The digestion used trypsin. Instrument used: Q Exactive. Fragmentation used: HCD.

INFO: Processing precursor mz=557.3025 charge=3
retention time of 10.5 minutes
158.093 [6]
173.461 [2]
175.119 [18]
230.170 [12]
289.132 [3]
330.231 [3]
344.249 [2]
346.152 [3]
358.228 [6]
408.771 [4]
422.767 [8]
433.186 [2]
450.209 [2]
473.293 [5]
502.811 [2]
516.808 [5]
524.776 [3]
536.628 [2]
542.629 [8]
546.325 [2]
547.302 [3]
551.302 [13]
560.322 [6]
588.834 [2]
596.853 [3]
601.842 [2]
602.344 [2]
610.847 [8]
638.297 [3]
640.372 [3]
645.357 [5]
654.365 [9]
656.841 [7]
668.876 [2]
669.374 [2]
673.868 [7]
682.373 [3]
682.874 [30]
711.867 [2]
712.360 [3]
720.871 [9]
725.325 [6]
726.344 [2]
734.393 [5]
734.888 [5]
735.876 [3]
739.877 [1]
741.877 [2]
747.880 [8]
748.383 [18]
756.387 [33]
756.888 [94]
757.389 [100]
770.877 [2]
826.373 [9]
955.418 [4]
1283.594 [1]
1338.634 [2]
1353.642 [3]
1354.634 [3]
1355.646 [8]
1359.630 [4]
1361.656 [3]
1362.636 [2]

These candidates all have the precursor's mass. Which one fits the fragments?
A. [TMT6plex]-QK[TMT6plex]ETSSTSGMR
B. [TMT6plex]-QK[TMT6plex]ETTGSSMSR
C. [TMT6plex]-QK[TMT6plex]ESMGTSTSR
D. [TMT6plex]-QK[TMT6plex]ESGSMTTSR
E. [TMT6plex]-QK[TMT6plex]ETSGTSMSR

Answer A: [TMT6plex]-QK[TMT6plex]ETSSTSGMR. Matched b and y ions stand at 15 for A, 9 for B, 10 for C, 8 for D and 11 for E.

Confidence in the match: 0.99
Fragment ions: b9++ 682.874, y1 175.119, precursor-H2O+++ 551.302, tag ion 230.170, y8 826.373, b8++ 654.365, b3++ 422.767, b7++ 610.847, y10++ 656.841, b9-H2O++ 673.868, y7 725.325, b6++ 560.322, y1-NH3 158.093, b1 358.228, b5++ 516.808, b8-H2O++ 645.357, b4++ 473.293, y9 955.418, y6 638.297, a1 330.231, y3-NH3 346.152, y2-NH3 289.132, b7-H2O++ isotope 602.344, b7-H2O++ 601.842, y4-NH3 433.186, y4 450.209, b10-NH3++ 739.877